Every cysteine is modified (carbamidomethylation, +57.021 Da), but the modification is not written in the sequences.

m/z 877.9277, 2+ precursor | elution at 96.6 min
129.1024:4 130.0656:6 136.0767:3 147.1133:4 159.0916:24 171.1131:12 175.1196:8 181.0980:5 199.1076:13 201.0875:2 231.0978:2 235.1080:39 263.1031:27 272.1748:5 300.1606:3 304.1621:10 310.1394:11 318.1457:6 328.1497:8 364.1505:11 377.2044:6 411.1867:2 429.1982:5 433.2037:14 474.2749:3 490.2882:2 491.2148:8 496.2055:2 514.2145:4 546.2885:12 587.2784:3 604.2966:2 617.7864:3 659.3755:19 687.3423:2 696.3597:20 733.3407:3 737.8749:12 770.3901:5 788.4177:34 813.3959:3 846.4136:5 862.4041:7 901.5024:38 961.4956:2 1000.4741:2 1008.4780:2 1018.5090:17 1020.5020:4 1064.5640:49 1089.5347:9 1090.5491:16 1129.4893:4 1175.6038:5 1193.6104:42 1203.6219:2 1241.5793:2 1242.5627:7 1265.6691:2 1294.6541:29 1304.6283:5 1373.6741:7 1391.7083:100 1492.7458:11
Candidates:
* DFTPTEYLELIEER (very strong)
Calculated monoisotopic mass: 1753.8410 Da
Share of listed intensity explained: 73%
Protein match: RNA polymerase II subunit B1 CTD phosphatase RPAP2 homolog (SMACR_07375, A0A8S8ZQC7)
Species: Sordaria macrospora
Precursor neutral mass: 1753.841 Da
Order not fixed by the main ion series: D1-F2
Annotated peaks: {"immonium Y": 136.0767, "y1": 175.1196, "int. TP-H2O": 181.0980, "int. TP": 199.1076, "int. TE": 231.0978, "a2": 235.1080, "b2": 263.1031, "y2": 304.1621, "int. PTE-H2O": 310.1394, "int. PTE": 328.1497, "b3": 364.1505, "y3": 433.2037, "int. PTEY": 491.2148, "y4": 546.2885, "int. PTEYL": 604.2966, "y5": 659.3755, "y11++": 696.3597, "int. PTEYLE": 733.3407, "y12-H2O++": 737.8749, "y6": 788.4177, "y7": 901.5024, "y8": 1064.5640, "y9-H2O": 1175.6038, "y9": 1193.6104, "y10": 1294.6541, "y11": 1391.7083, "y12": 1492.7458}
Looks chimeric with: VAEEWPEGTEIWLAGVDQELTEK, 3+, precursor 877.09. Ions: y1 147.1133, b2 171.1131, y3 377.2044, b4 429.1982, y4 490.2882, y9 1018.5090

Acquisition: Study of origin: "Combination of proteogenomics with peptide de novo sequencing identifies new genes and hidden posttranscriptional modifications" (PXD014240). Biological source: Sordaria macrospora. The sample: strain: R19027 (wild type); genotype: wild type; genome: PRJNA391581; material: mycelium; time: 7 days; medium: BMM liquid medium; method: trypsin digestion, pH 8. Protein cleavage by trypsin.